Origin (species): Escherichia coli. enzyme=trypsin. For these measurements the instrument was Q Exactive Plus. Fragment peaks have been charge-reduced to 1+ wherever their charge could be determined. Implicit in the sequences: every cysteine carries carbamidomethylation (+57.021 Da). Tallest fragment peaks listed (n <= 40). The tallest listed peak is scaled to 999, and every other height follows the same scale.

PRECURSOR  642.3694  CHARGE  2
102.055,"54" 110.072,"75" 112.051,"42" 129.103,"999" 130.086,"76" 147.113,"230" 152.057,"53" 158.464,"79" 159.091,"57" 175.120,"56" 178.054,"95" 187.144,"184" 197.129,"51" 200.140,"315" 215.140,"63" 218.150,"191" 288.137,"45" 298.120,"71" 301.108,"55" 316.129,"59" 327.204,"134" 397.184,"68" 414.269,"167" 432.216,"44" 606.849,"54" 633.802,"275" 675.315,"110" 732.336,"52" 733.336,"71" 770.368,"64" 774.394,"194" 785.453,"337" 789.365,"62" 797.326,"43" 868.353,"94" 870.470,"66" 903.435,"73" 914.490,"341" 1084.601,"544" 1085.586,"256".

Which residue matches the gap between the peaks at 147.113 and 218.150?
The residue matching the gap of 71.037 is alanine (A), residue mass 71.037.

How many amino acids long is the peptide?
It contains 13 residues.

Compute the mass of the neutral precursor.
M = (m/z − 1.00728) × 2 = 1282.724 Da.

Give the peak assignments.
102.055 -> Imm-E; 129.103 -> y_1-H2O; 130.086 -> y_1-NH3; 147.113 -> y_1; 200.140 -> b_2; 218.150 -> y_2; 414.269 -> y_4; 606.849 -> y_12^2; 785.453 -> y_8; 870.470 -> b_9; 914.490 -> y_9; 1084.601 -> y_11

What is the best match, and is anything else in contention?
AKGLEGINSPVAK [confident, 99%]

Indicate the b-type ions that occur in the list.
b2 and b9.

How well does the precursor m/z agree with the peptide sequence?
The error is -0.2 ppm, given a calculated m/z of 642.3695.

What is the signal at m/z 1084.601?
At m/z 1084.601 the ion is y_11, which denotes the last 11 residues (GLEGINSPVAK), charge 1+.